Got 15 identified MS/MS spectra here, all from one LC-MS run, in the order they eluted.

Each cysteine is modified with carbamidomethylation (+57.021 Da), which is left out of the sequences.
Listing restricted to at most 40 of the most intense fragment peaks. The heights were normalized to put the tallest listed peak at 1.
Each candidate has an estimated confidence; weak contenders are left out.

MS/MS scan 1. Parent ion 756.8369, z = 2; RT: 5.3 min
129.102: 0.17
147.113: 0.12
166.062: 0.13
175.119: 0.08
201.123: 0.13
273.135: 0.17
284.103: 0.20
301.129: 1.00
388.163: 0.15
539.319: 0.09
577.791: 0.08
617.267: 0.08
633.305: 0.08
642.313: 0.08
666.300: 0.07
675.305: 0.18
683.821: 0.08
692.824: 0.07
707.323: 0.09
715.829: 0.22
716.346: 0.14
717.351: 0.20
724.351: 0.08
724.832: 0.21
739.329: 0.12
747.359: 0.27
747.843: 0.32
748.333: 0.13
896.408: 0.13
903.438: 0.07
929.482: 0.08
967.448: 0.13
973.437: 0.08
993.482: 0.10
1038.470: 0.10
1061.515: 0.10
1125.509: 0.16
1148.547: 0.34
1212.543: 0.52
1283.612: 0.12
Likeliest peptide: YHSSAAGDEM[+15.9949]TSLK
Probability: 0.99
Precursor error: +2.0 ppm
Share of listed intensity explained: 60%
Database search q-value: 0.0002
Peak labels: 129.102 = y1-H2O; 147.113 = y1; 201.123 = int SL; 273.135 = a2; 301.129 = b2; 388.163 = b3; 617.267 = b6; 666.300 = y13-H2O^2+; 675.305 = y13^2+; 707.323 = y6-NH3; 724.351 = y6; 724.832 = parent-CH4SO^2+; 896.408 = y8; 903.438 = y9-CH4SO; 967.448 = y9; 1038.470 = y10; 1061.515 = y11-CH4SO; 1125.509 = y11; 1148.547 = y12-CH4SO; 1212.543 = y12

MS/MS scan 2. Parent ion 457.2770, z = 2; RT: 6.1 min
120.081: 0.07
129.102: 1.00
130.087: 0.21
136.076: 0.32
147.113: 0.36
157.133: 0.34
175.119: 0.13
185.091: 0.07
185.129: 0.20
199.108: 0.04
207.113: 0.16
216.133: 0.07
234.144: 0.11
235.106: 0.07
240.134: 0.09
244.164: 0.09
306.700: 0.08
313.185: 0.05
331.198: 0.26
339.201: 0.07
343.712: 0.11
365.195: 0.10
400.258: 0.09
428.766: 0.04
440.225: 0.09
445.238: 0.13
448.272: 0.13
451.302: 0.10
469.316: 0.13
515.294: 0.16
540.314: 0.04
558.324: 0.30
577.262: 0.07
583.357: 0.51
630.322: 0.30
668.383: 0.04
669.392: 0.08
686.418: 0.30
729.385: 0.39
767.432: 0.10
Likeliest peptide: GGIKINPSK
Probability: 0.99
Precursor error: +0.2 ppm
Share of listed intensity explained: 61%
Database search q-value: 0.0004
Peak labels: 129.102 = y1-H2O; 130.087 = y1-NH3; 147.113 = y1; 185.091 = int PS; 216.133 = y2-H2O; 234.144 = y2; 313.185 = y3-H2O; 331.198 = y3; 339.201 = b4-NH3; 343.712 = y6^2+; 400.258 = y7^2+; 428.766 = y8^2+; 445.238 = y4; 448.272 = parent-H2O^2+; 451.302 = b5-H2O; 469.316 = b5; 540.314 = y5-H2O; 558.324 = y5; 583.357 = b6; 669.392 = y6-NH3; 686.418 = y6; 767.432 = b8

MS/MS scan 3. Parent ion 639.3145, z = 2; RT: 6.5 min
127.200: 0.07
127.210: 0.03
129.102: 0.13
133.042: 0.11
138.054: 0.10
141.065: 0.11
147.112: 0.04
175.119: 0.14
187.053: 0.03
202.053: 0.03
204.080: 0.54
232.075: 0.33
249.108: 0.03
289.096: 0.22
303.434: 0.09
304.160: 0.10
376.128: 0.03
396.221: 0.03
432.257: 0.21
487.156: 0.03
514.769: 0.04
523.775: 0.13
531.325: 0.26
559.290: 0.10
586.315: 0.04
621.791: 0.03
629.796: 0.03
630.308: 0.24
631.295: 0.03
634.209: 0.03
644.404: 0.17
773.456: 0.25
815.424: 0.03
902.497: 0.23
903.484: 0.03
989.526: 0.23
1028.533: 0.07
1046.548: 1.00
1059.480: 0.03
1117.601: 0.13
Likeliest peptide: CAGSEEIVKER
Probability: 0.99
Precursor error: +4.9 ppm
Share of listed intensity explained: 84%
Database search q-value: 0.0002
Peak labels: 133.042 = a1; 175.119 = y1; 204.080 = a2; 232.075 = b2; 289.096 = b3; 304.160 = y2; 376.128 = b4; 432.257 = y3; 487.156 = b5-H2O; 514.769 = y9-H2O^2+; 523.775 = y9^2+; 531.325 = y4; 559.290 = y10^2+; 630.308 = parent-H2O^2+; 634.209 = b6; 644.404 = y5; 773.456 = y6; 902.497 = y7; 989.526 = y8; 1028.533 = y9-H2O; 1046.548 = y9; 1117.601 = y10

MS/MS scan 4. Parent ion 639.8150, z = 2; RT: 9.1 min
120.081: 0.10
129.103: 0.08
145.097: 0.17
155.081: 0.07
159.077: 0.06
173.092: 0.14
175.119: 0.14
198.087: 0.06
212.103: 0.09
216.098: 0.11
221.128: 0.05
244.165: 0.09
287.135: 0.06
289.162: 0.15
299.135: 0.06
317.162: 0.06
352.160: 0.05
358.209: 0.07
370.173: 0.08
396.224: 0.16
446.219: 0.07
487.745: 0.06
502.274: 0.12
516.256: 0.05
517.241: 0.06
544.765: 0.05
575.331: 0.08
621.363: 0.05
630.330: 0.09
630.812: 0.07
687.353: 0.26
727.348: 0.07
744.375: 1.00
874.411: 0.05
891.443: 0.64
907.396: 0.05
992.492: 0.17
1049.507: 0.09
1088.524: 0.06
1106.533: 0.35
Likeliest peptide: ATGGTFGGQNVNR
Probability: 0.99
Precursor error: +3.3 ppm
Share of listed intensity explained: 84%
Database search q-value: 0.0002
Peak labels: 120.081 = imm F; 145.097 = a2; 155.081 = b2-H2O; 159.077 = int TG; 173.092 = b2; 175.119 = y1; 198.087 = int TGG-H2O; 212.103 = b3-H2O; 216.098 = int TGG; 287.135 = b4; 289.162 = y2; 370.173 = b5-H2O; 487.745 = y9-H2O^2+; 502.274 = y4; 516.256 = y10-H2O^2+; 517.241 = b6-H2O; 544.765 = y11-H2O^2+; 630.330 = y5; 630.812 = parent-H2O^2+; 687.353 = y6; 727.348 = y7-NH3; 744.375 = y7; 874.411 = y8-NH3; 891.443 = y8; 992.492 = y9; 1049.507 = y10; 1088.524 = y11-H2O; 1106.533 = y11

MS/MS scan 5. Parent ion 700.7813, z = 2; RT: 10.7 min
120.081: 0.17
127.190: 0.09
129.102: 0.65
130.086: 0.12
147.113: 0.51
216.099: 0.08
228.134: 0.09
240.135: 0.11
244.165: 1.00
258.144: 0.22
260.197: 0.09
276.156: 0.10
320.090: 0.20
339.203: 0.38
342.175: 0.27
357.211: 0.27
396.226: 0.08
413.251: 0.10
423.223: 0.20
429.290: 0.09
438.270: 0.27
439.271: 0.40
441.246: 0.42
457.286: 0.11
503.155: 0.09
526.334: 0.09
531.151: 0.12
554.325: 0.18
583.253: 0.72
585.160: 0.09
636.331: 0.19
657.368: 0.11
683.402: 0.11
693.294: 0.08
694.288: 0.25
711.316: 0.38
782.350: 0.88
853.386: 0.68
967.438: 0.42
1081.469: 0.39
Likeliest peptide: GDM[+15.9949]NNAAQCFEK
Probability: 0.99
Precursor error: -1.1 ppm
Share of listed intensity explained: 56%
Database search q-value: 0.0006
Peak labels: 120.081 = imm F; 129.102 = y1-H2O; 130.086 = y1-NH3; 147.113 = y1; 258.144 = y2-H2O; 276.156 = y2; 320.090 = b3; 423.223 = y3; 531.151 = b5-NH3; 583.253 = y4; 693.294 = y5-H2O; 694.288 = y5-NH3; 711.316 = y5; 782.350 = y6; 853.386 = y7; 967.438 = y8; 1081.469 = y9

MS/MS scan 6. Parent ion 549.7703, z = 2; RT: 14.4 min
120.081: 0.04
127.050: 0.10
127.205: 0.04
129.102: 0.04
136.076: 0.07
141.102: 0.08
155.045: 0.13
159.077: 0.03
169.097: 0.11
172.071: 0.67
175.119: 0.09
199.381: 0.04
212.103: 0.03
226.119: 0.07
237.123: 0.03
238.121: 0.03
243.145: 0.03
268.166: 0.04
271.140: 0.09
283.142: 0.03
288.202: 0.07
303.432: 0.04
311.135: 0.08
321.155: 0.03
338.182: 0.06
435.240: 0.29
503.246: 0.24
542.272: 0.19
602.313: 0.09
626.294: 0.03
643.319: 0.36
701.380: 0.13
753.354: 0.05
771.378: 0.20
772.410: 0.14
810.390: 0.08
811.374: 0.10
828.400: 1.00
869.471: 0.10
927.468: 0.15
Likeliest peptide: GNVGQTGFYR
Probability: 0.99
Precursor error: +0.6 ppm
Share of listed intensity explained: 66%
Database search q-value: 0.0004
Peak labels: 120.081 = imm F; 136.076 = imm Y; 155.045 = b2-NH3; 159.077 = int TG; 172.071 = b2; 175.119 = y1; 243.145 = a3; 271.140 = b3; 311.135 = b4-NH3; 321.155 = y2-NH3; 338.182 = y2; 542.272 = y4; 626.294 = y5-NH3; 643.319 = y5; 771.378 = y6; 810.390 = y7-H2O; 811.374 = y7-NH3; 828.400 = y7; 927.468 = y8

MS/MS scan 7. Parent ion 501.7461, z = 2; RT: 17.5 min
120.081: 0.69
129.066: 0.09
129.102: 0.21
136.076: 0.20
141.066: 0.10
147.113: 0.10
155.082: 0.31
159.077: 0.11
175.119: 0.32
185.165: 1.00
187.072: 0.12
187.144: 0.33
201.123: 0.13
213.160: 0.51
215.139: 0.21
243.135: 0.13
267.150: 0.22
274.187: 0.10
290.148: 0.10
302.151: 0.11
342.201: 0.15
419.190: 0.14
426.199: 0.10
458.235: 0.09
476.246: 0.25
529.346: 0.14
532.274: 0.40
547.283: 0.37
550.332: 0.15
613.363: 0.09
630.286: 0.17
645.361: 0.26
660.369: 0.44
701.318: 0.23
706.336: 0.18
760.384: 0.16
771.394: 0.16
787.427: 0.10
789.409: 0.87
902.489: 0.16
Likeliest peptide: AGNDLLEDR
Probability: 0.99
Precursor error: -0.1 ppm
Share of listed intensity explained: 15%
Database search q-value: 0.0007
Peak labels: 129.066 = b2; 175.119 = y1; 290.148 = y2; 419.190 = y3; 532.274 = y4; 645.361 = y5; 760.384 = y6

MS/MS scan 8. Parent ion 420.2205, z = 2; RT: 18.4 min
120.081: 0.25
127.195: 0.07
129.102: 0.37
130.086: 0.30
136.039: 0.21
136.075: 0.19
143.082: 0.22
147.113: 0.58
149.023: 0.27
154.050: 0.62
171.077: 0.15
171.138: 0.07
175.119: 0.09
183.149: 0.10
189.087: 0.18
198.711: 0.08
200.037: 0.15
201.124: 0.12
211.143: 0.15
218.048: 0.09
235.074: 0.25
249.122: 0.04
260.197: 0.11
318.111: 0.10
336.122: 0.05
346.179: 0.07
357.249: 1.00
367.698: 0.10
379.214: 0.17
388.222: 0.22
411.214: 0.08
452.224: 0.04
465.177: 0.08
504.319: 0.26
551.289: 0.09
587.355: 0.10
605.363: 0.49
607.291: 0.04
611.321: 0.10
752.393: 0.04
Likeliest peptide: SM[+15.9949]TFPLK
Probability: 0.99
Precursor error: +0.7 ppm
Share of listed intensity explained: 63%
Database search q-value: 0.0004
Peak labels: 120.081 = imm F; 129.102 = y1-H2O; 130.086 = y1-NH3; 147.113 = y1; 171.077 = b2-CH4SO; 183.149 = int PL-CO; 211.143 = int PL; 235.074 = b2; 249.122 = int TF; 260.197 = y2; 318.111 = b3-H2O; 336.122 = b3; 346.179 = int TFP; 357.249 = y3; 367.698 = y6-H2O^2+; 388.222 = parent-CH4SO^2+; 411.214 = parent-H2O^2+; 465.177 = b4-H2O; 504.319 = y4; 587.355 = y5-H2O; 605.363 = y5

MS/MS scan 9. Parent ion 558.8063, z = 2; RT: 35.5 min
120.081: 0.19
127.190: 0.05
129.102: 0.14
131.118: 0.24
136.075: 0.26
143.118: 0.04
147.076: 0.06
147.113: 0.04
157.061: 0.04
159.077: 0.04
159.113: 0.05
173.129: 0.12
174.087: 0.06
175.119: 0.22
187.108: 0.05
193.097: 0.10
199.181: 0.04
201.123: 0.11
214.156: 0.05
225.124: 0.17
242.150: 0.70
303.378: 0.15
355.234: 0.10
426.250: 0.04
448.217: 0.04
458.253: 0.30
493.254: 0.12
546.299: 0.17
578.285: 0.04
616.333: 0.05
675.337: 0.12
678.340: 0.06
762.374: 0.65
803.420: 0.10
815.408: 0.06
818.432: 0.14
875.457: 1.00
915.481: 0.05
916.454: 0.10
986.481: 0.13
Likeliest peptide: IQISESVANR
Probability: 0.99
Precursor error: +4.1 ppm
Share of listed intensity explained: 61%
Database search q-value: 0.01
Peak labels: 159.113 = int SV-CO; 173.129 = int IS-CO; 175.119 = y1; 187.108 = int SV; 201.123 = int IS; 214.156 = a2; 225.124 = b2-NH3; 242.150 = b2; 355.234 = b3; 493.254 = y9-H2O^2+; 546.299 = y5; 675.337 = y6; 762.374 = y7; 875.457 = y8; 986.481 = y9-NH3

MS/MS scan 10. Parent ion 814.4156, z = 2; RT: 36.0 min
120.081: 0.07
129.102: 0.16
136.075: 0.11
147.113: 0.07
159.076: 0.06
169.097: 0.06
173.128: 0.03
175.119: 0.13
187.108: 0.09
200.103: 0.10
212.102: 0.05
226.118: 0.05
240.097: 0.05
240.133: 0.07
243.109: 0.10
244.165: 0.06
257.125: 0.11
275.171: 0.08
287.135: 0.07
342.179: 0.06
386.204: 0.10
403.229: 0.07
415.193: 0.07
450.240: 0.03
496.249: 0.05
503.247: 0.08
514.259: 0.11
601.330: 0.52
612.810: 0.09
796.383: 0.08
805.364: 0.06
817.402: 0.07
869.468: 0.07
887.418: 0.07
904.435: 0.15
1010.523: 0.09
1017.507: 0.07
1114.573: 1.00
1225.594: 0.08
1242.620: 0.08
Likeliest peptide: VSAQQPISTDPETVR
Probability: 0.99
Precursor error: -2.9 ppm
Share of listed intensity explained: 71%
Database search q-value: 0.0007
Peak labels: 159.076 = int SA; 169.097 = b2-H2O; 175.119 = y1; 187.108 = b2; 200.103 = int AQ; 226.118 = int QP; 240.133 = b3-H2O; 257.125 = int QQ; 287.135 = int SAQ; 386.204 = b4; 415.193 = int SAQQ; 496.249 = b5-H2O; 514.259 = b5; 601.330 = y5; 612.810 = y11-H2O^2+; 817.402 = y7; 887.418 = y8-NH3; 904.435 = y8; 1017.507 = y9; 1114.573 = y10; 1225.594 = y11-NH3; 1242.620 = y11

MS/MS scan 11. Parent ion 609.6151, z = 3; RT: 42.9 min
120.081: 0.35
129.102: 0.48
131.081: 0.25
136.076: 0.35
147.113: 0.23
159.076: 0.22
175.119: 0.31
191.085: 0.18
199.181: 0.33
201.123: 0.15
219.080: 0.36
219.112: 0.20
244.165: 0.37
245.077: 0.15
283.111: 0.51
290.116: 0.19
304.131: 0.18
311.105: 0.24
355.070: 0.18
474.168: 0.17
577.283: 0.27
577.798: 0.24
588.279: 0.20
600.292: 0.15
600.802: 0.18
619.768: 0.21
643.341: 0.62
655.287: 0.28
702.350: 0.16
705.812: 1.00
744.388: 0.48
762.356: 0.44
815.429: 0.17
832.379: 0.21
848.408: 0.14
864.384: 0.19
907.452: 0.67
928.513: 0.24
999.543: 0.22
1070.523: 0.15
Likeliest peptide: VGM[+15.9949]ITATCESKEEAER
Probability: 0.90
Precursor error: +2.7 ppm
Share of listed intensity explained: 31%
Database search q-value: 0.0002
Peak labels: 129.102 = a2; 175.119 = y1; 304.131 = b3; 588.279 = parent-CH4SO^3+; 619.768 = y10^2+; 655.287 = y11^2+; 705.812 = y12^2+; 762.356 = y13^2+; 832.379 = b8-H2O; 848.408 = y7; 864.384 = y15^2+

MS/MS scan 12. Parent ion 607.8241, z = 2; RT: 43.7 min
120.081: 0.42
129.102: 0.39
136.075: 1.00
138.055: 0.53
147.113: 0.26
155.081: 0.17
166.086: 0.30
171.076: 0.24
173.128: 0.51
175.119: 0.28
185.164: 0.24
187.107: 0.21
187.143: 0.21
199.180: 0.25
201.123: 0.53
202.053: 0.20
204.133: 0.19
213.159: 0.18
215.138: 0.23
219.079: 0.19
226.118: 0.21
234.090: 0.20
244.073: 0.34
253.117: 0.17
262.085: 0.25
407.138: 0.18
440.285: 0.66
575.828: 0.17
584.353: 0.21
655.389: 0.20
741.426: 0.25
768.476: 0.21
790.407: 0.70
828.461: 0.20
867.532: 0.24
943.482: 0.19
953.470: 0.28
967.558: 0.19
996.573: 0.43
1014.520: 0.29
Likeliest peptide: AM[+15.9949]ESLVQPPVK
Probability: 0.90
Precursor error: -3.3 ppm
Share of listed intensity explained: 21%
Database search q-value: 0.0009
Peak labels: 129.102 = y1-H2O; 147.113 = y1; 155.081 = b2-CH4SO; 219.079 = b2; 440.285 = y4; 575.828 = parent-CH4SO^2+; 867.532 = y8; 996.573 = y9

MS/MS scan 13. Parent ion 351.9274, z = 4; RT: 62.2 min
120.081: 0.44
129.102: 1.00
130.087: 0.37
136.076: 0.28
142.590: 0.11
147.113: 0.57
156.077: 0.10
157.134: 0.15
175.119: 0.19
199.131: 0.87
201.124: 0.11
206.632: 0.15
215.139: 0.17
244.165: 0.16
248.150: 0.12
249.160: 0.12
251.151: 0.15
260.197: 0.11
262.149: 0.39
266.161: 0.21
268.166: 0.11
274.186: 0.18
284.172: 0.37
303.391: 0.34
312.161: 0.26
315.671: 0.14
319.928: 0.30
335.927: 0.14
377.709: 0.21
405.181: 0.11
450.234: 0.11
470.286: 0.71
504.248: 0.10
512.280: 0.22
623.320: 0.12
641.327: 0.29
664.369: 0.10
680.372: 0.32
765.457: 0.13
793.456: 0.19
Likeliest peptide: M[+15.9949]KEVM[+15.9949]LEDLHK
Probability: 0.99
Precursor error: +1.2 ppm
Share of listed intensity explained: 48%
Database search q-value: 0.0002
Peak labels: 129.102 = y1-H2O; 130.087 = y1-NH3; 142.590 = y2^2+; 147.113 = y1; 199.131 = y3^2+; 266.161 = y2-H2O; 284.172 = y2; 312.161 = y5-H2O^2+; 335.927 = parent-CH4SO^4+; 377.709 = y6^2+; 405.181 = b3; 504.248 = b4; 512.280 = y4; 623.320 = y5-H2O; 641.327 = y5

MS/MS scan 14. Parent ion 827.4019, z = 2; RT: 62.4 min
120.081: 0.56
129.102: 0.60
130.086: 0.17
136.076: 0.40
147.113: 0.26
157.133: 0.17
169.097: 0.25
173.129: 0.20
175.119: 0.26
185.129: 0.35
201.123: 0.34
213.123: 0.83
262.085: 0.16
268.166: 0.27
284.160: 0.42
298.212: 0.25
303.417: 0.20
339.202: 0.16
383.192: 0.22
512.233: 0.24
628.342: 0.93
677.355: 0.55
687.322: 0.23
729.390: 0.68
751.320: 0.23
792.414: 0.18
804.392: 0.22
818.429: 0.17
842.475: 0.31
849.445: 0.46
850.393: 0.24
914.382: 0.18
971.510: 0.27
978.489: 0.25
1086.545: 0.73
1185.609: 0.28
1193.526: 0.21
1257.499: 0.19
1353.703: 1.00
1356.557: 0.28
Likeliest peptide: LAIVDDLYGM[+15.9949]QPM[+15.9949]R
Probability: 0.90
Precursor error: -0.6 ppm
Share of listed intensity explained: 16%
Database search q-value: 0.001
Peak labels: 136.076 = imm Y; 157.133 = a2; 175.119 = y1; 185.129 = b2; 298.212 = b3; 687.322 = y6-CH4SO; 751.320 = y6; 914.382 = y7; 1193.526 = y10-CH4SO

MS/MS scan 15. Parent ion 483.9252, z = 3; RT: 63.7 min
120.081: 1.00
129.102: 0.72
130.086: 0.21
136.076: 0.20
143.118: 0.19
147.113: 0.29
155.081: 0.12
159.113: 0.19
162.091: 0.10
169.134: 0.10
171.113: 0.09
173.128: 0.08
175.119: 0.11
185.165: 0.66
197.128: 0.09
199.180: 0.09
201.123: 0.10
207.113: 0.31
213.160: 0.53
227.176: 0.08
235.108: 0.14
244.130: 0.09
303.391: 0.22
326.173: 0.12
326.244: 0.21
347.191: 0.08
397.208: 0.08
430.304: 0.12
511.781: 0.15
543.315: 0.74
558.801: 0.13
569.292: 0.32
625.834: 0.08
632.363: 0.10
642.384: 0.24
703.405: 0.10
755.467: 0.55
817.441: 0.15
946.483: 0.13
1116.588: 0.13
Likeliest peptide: FSVGLENAEDLKK
Probability: 0.99
Precursor error: +1.8 ppm
Share of listed intensity explained: 38%
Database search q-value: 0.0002
Peak labels: 120.081 = imm F; 129.102 = y1-H2O; 130.086 = y1-NH3; 147.113 = y1; 207.113 = a2; 235.108 = b2; 244.130 = int SVG; 558.801 = y10^2+; 632.363 = y5; 703.405 = y6; 817.441 = y7; 946.483 = y8; 1116.588 = y10
Likely co-fragmented peptide: VLLVPVEAK (2+, m/z 484.31): 213.160 = b2; 326.244 = b3; 347.191 = y3; 543.315 = y5; 642.384 = y6; 755.467 = y7

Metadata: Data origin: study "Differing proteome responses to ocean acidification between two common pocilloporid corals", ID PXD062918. Organism of origin: Stylophora pistillata. Tissue lysed in 5% SDS buffer with grinding and sonication, reduced (DTT), alkylated (IAA), ethanol-precipitated, digested with trypsin, C18 SPE desalted; label-free LC-MS/MS on Q Exactive HF (P. damicornis) and Orbitrap Fusion Lumos. Experimental condition: material: whole body tissue; treatment: seawater pCO2 ~480 ppm (control); time: 62 days; medium: seawater at 28 C; method: Q Exactive HF, label-free. Proteolysis was carried out with trypsin. Dissociation method: HCD.